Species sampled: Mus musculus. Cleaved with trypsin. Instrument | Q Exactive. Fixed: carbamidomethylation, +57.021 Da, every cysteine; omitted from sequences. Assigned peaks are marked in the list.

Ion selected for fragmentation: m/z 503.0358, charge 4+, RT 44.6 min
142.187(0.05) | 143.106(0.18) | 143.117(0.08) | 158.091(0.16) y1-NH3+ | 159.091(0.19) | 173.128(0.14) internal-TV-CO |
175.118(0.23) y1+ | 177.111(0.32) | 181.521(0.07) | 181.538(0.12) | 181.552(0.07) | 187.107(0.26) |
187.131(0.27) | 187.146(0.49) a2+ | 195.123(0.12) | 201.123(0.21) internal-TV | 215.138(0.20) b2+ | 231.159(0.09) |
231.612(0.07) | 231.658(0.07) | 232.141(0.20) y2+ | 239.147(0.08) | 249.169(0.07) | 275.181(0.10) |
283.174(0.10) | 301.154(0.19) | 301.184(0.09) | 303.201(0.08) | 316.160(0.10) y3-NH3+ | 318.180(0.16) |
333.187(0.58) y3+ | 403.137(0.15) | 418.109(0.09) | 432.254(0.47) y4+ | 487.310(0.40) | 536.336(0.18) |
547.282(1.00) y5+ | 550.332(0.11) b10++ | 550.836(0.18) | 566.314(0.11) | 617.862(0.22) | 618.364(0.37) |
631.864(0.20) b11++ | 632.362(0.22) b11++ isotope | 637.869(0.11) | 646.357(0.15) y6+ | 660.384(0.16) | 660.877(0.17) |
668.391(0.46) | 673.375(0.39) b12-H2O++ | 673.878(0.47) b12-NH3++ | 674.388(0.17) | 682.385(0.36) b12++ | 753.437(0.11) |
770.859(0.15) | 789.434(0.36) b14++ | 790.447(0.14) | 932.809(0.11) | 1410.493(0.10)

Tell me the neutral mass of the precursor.
With 1.00728 as the proton mass, (m/z − 1.00728) × 4 = 2008.114 Da.

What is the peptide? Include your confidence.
{"TITVTRRVTAYTVDVTGR": "99%"}

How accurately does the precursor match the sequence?
Error +3.8 ppm vs. calculated m/z 503.0339.

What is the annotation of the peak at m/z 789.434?
m/z 789.434 represents b14++, namely the first 14 residues (TITVTRRVTAYTVD), charge 2+.

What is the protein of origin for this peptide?
AHNAK nucleoprotein (Ahnak, E9Q616), residues 151 to 168.